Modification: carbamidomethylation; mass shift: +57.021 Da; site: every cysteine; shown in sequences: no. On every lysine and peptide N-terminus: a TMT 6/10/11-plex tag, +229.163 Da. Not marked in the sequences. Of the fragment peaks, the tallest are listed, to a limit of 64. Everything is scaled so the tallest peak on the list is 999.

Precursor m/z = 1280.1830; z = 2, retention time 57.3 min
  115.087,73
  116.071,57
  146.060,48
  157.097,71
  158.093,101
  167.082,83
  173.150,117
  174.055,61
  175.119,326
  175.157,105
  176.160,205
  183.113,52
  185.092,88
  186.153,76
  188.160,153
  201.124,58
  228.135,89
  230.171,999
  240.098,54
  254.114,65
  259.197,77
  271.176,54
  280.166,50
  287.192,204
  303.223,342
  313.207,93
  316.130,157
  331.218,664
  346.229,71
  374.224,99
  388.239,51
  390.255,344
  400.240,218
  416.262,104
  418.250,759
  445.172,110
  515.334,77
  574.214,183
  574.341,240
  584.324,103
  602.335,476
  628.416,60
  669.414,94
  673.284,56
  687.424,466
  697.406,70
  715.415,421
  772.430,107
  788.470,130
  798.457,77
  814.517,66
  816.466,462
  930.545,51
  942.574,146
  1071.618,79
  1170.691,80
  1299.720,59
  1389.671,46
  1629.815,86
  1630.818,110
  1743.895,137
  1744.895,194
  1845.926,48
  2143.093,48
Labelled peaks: y1 = 175.12 | y3 = 416.26 | y4 = 515.33 | y5 = 628.42 | y7 = 814.52 | y8 = 942.57 | y9 = 1071.62 | y10 = 1170.69 | y11 = 1299.72 | y14 = 1743.90 | b1 = 331.22 | b2 = 418.25 | b4 = 602.34 | b5 = 715.42 | b6 = 816.47 | b10 = 1389.67 | y1-NH3 = 158.09 | y2-NH3 = 271.18 | y13-NH3 = 1629.82 | b2-H2O = 400.24 | b4-H2O = 584.32 | b5-H2O = 697.41 | b6-H2O = 798.46 | a1 = 303.22 | a2 = 390.26 | a4 = 574.34 | a5 = 687.42 | a6 = 788.47 | int. SP-CO = 157.10 | int. SP-H2O = 167.08 | int. SL-H2O = 183.11 | int. SP = 185.09 | int. SL = 201.12 | int. QV = 228.14 | int. PW(+31.99) = 316.13 | int. PW(+31.99)E = 445.17 | int. PW(+31.99)EE = 574.21 | int. PW(+31.99)EEV = 673.28 | whole tag = 230.17 | y13-NH3 13C = 1630.82 | y14 13C = 1744.90
Peptide call: TSPSLTPW(+31.99)EEVEQVSLVQIR 85%
PTMs: dioxidation on W8
Formula: C110[13C]4H184N27[15N]O38
Calculated monoisotopic mass: 2558.3431 Da
Precursor mass error: +3.3 ppm
Explained intensity: 81%
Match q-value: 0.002
From protein: Obscurin (Obscn, A2AAJ9)
Position in protein: 8181-8200
Species: Mus musculus

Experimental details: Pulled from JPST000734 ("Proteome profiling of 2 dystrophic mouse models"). Sampled organism(s): Mus musculus. Conditions of this sample: strain: C57BL/6 background; material: tibialis anterior muscle; health: mixed: healthy and Duchenne muscular dystrophy models; time: 16 weeks of age; multiplexed genotypes: wild type, mdx, mdx52 (3 mice each); fraction: IEF fraction 38. Proteins were digested with trypsin. Setup: Q Exactive, HCD.